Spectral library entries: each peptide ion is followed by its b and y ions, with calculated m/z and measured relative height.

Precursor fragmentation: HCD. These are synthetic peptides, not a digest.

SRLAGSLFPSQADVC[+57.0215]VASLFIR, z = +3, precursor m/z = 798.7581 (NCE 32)
```text
175.119: 86 = y1
244.140: 11 = b2
288.203: 38 = y2
343.203: 8 = b7++
403.250: 9 = y7++
416.737: 15 = b8++
428.262: 25 = b4
435.271: 96 = y3
465.264: 18 = b9++
483.266: 15 = y8++
485.283: 16 = b5
508.780: 9 = b10++
548.355: 61 = y4
572.315: 50 = b6
572.809: 9 = b11++
608.328: 48 = b12++
635.388: 218 = y5
665.841: 33 = b13++
685.399: 309 = b7
706.425: 421 = y6
715.375: 13 = b14++
781.903: 77 = y14++
795.391: 11 = b15++
805.493: 327 = y7
832.468: 1000 = b8
855.438: 15 = y15++
965.524: 539 = y8
1016.552: 58 = b10
1064.592: 161 = y9
1144.611: 51 = b11
1179.619: 223 = y10
1215.648: 35 = b12
1250.656: 177 = y11
1330.675: 125 = b13
1378.715: 39 = y12
1429.743: 43 = b14
1465.747: 44 = y13
1562.800: 46 = y14
1589.774: 8 = b15
```

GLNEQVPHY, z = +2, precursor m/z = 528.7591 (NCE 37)
```text
171.113: 128 = b2
182.081: 178 = y1
285.156: 39 = b3
319.140: 446 = y2
414.198: 34 = b4
416.193: 1000 = y3
515.261: 92 = y4
643.320: 31 = y5
738.378: 10 = b7
772.362: 24 = y6
886.405: 55 = y7
```

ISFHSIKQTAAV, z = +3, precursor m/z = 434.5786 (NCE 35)
```text
118.086: 1000 = y1
189.123: 477 = y2
201.123: 246 = b2
343.187: 30 = b6++
348.192: 53 = b3
361.208: 73 = y4
407.235: 25 = b7++
471.264: 60 = b8++
477.772: 98 = y9++
485.251: 179 = b4
572.283: 398 = b5
617.362: 48 = y6
685.367: 168 = b6
813.462: 38 = b7
817.478: 26 = y8
941.520: 30 = b8
```

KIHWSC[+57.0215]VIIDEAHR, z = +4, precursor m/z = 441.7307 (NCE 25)
```text
156.593: 55 = y2++
175.119: 142 = y1
190.126: 9 = b3++
192.111: 193 = y3++
242.186: 8 = b2
256.632: 123 = y4++
283.166: 28 = b4++
285.156: 46 = y7+++
312.178: 277 = y2
314.146: 172 = y5++
326.682: 105 = b5++
370.688: 338 = y6++
371.522: 31 = y9+++
379.245: 196 = b3
383.215: 392 = y3
400.533: 11 = y10+++
406.697: 211 = b6++
418.222: 28 = b10+++
427.230: 356 = y7++
456.231: 648 = b7++
462.559: 62 = y11+++
476.764: 163 = y8++
508.246: 40 = y12+++
512.258: 364 = y4
512.773: 400 = b8++
545.940: 66 = y13+++
556.779: 159 = y9++
565.325: 46 = b4
569.315: 89 = b9++
600.296: 127 = y10++
626.829: 194 = b10++
627.284: 1000 = y5
652.357: 30 = b5
691.350: 35 = b11++
693.335: 33 = y11++
740.369: 491 = y6
812.387: 82 = b6
853.453: 168 = y7
911.456: 214 = b7
952.521: 28 = y8
1024.540: 64 = b8
```

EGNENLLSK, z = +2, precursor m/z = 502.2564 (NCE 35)
```text
147.113: 291 = y1
187.071: 41 = b2
234.145: 1000 = y2
301.114: 23 = b3
347.229: 416 = y3
430.157: 9 = b4
460.313: 217 = y4
544.200: 2 = b5
574.356: 252 = y5
657.284: 6 = b6
703.398: 137 = y6
817.441: 70 = y7
874.463: 70 = y8
```

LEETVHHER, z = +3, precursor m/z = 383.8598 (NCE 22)
```text
175.119: 58 = y1
243.134: 239 = b2
289.643: 124 = y4++
304.162: 44 = y2
339.178: 44 = y5++
389.701: 150 = y6++
441.220: 123 = y3
454.223: 869 = y7++
518.744: 1000 = y8++
578.279: 91 = y4
677.348: 44 = y5
778.395: 41 = y6
```

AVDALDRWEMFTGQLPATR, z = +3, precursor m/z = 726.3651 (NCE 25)
```text
171.113: 177 = b2
175.119: 57 = y1
222.632: 105 = y4++
276.167: 24 = y2
279.174: 32 = y5++
286.140: 134 = b3
343.203: 32 = y6++
347.204: 22 = y3
357.177: 89 = b4
371.198: 32 = b7++
422.238: 95 = y8++
444.257: 1000 = y4
470.261: 52 = b5
495.772: 62 = y9++
528.759: 121 = b9++
557.341: 297 = y5
561.292: 27 = y10++
585.288: 47 = b6
594.279: 160 = b10++
667.814: 122 = b11++
685.399: 218 = y6
718.337: 265 = b12++
741.389: 48 = b7
742.421: 697 = y7
746.848: 32 = b13++
796.904: 33 = y13++
810.877: 82 = b14++
843.468: 463 = y8
854.417: 157 = y14++
867.419: 82 = b15++
910.959: 146 = y15++
927.468: 66 = b8
946.478: 122 = y16++
990.537: 159 = y9
1003.991: 500 = y17++
1056.511: 294 = b9
1121.577: 71 = y10
1187.551: 319 = b10
1334.620: 137 = b11
1435.667: 34 = b12
1436.699: 24 = y12
```

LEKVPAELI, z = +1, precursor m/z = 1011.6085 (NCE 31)
```text
132.102: 20 = y1
243.134: 119 = b2
245.186: 30 = y2
371.229: 144 = b3
374.229: 46 = y3
470.297: 703 = b4
542.318: 1000 = y5
567.350: 40 = b5
638.387: 72 = b6
641.387: 89 = y6
767.430: 109 = b7
769.482: 57 = y7
880.514: 91 = b8
```

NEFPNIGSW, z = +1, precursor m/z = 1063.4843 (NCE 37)
```text
205.097: 310 = y1
244.093: 1000 = b2
292.129: 312 = y2
349.151: 90 = y3
391.161: 731 = b3
462.235: 84 = y4
488.214: 41 = b4
576.278: 29 = y5
673.330: 165 = y6
715.341: 18 = b6
820.399: 20 = y7
```